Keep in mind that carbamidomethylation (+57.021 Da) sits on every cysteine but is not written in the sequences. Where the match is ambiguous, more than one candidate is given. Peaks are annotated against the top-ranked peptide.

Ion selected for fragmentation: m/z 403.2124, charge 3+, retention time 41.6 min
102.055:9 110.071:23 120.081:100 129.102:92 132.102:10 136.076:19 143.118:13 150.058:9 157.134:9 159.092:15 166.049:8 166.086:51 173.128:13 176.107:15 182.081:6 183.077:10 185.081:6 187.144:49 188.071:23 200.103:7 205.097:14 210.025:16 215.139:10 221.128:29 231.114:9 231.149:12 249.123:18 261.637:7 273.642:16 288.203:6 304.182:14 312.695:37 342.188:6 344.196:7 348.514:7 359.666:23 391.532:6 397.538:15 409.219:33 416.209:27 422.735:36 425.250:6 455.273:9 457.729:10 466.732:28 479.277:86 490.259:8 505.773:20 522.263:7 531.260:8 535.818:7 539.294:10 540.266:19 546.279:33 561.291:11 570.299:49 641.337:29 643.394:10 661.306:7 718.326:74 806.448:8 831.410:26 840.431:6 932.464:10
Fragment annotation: 110.07 imm. H, 120.08 imm. F, 166.09 y1, 273.64 y4++, 359.67 y6++, 397.54 precursor-NH3+++, 409.22 y3, 416.21 y7++, 457.73 y8-H2O++, 466.73 y8++, 531.26 y9-H2O++, 540.27 y9++, 546.28 y4, 661.31 y5, 718.33 y6, 831.41 y7, 932.46 y8
Ranking:
1) KFTIGDHSRF - confident
Modifications: none
Elemental formula: C55H82N16O15
Theoretical neutral mass: 1206.6146 Da
Mass error: +0.7 ppm
Share of listed intensity explained: 38%
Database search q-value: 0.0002
From protein: WD repeat-containing protein 1 (WDR1, O75083)
Protein's organism: Homo sapiens
Precursor neutral mass: 1206.615 Da
Stretches of unproven order: S8-R9

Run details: Sample source (organism): Homo sapiens. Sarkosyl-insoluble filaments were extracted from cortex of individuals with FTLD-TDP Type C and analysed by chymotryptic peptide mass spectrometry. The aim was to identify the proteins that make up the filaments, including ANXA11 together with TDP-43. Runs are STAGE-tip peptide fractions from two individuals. Experimental condition: material: prefrontal cortex, sarkosyl-insoluble filament extract; clinical group: FTLD-TDP type C; extract: sarkosyl-insoluble, chymotrypsin digest; fraction: 1. Peptides were produced with chymotrypsin as the protease. How were the spectra acquired? On Q Exactive Plus, using HCD.